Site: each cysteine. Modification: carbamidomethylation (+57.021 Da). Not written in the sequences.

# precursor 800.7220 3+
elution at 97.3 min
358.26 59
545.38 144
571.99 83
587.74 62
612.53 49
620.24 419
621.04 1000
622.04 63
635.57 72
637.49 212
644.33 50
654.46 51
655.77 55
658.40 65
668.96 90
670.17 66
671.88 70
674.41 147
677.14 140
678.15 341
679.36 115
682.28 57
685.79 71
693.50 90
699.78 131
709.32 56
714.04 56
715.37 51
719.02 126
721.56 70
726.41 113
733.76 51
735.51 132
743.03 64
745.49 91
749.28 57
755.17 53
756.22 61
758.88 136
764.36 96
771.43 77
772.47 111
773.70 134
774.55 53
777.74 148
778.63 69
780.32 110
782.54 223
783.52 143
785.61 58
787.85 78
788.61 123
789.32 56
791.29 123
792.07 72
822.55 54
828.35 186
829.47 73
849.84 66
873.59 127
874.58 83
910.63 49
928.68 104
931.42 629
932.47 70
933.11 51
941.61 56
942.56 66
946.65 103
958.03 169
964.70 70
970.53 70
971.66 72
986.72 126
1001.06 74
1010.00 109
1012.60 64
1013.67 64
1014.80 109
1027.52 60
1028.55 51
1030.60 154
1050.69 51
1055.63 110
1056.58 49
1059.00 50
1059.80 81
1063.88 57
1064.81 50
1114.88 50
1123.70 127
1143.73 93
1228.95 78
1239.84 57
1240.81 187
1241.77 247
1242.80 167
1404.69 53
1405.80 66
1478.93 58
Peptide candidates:
  GDK(+8.01)IAEAEAAGADYVGEAEYVQK(+8.01) - 99%
Modified residues: a heavy SILAC label on K3 and a heavy SILAC label on K23
Molecular formula: C91[13C]12H158N22[15N]4O39
Mass error: -0.9 ppm
Intensity explained: 25%
Source protein: Large ribosomal subunit protein uL1 (rplA, A6QEJ0)
Species: Staphylococcus aureus
Order taken from the database: G1-A7, G11-Y14
Peak identities: 545.38 (y_4), 674.41 (y_5 +E), 745.49 (y_6 +A), 931.42 (y_8 +GE), 1030.60 (y_9 +V), 719.02 (y_13^2+), 693.50 (b_7), 822.55 (b_8 +E), 964.70 (b_10 +AA), 735.51 (b_15^2+), 764.36 (b_16^2+ +G), 828.35 (b_17^2+ +E), 928.68 (b_19^2+ +AE), 1010.00 (b_20^2+ +Y), 1059.80 (b_21^2+ +V), 1123.70 (b_22^2+ +Q), 1012.60 (y_9-18), 677.14 (b_14-18^2+), 726.41 (b_15-18^2+), 932.47 (y_8 M+1)

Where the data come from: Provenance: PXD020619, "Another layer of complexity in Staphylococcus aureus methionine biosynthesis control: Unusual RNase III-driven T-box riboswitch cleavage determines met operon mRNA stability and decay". The origin of the sample is Staphylococcus aureus subsp. aureus str. Newman. Proteins were subjected to digestion with trypsin. MS2 fragmentation method: CID. Fragment m/z values are accurate only to about 0.5.